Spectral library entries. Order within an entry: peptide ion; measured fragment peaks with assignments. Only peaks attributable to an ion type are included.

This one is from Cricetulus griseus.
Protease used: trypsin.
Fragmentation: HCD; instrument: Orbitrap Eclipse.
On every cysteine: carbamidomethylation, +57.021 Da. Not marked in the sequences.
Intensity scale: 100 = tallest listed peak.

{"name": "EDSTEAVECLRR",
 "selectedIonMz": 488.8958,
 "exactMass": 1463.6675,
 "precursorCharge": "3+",
 "msms": [[175.118, 4, "y1"], [443.250, 3, "y7-H2O^2"], [443.741, 3, "y7-NH3^2"], [452.253, 100, "y7^2"], [507.770, 13, "y8-H2O^2"], [516.775, 9, "y8^2"], [558.293, 2, "y9-H2O^2"], [567.299, 8, "y9^2"], [601.809, 3, "y10-H2O^2"], [610.814, 39, "y10^2"], [659.322, 9, "y11-H2O^2"], [668.327, 33, "y11^2"], [886.473, 2, "y7-NH3"], [903.501, 33, "y7"], [1032.543, 3, "y8"]]}
Confidence: very high

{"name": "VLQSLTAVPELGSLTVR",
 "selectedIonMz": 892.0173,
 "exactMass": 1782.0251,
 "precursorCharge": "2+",
 "msms": [[175.119, 12, "y1"], [185.165, 6, "a2"], [213.159, 5, "b2"], [254.150, 4, "int. TAV-H2O"], [258.145, 3, "int. LGS"], [272.161, 5, "int. TAV"], [311.168, 5, "int. LQS-H2O"], [329.183, 6, "int. LQS"], [341.218, 6, "b3"], [410.241, 4, "b4-H2O"], [428.251, 4, "b4"], [632.369, 3, "y6"], [695.405, 6, "b7-H2O"], [713.421, 4, "b7"], [745.460, 4, "y7"], [794.484, 3, "b8-H2O"], [971.550, 100, "y9"], [1070.614, 23, "y10"], [1141.656, 23, "y11"], [1242.703, 42, "y12"], [1355.796, 6, "y13"], [1442.812, 9, "y14"]]}
Confidence: very high

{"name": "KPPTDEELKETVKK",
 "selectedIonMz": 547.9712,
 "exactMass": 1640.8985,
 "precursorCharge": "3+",
 "msms": [[208.144, 11, "b2-H2O"], [226.155, 11, "b2"], [257.199, 6, "y2-H2O"], [275.207, 13, "y2"], [423.276, 13, "y7^2"], [475.330, 8, "y4"], [505.275, 61, "y13^3"], [539.282, 14, "b5"], [542.302, 29, "precursor-NH3^3"], [604.367, 8, "y5"], [684.353, 21, "b12^2"], [699.875, 9, "y12-H2O^2"], [708.880, 99, "y12^2"], [748.401, 21, "b13^2"], [757.407, 100, "y13^2"], [797.374, 10, "b7"]]}
Confidence: very high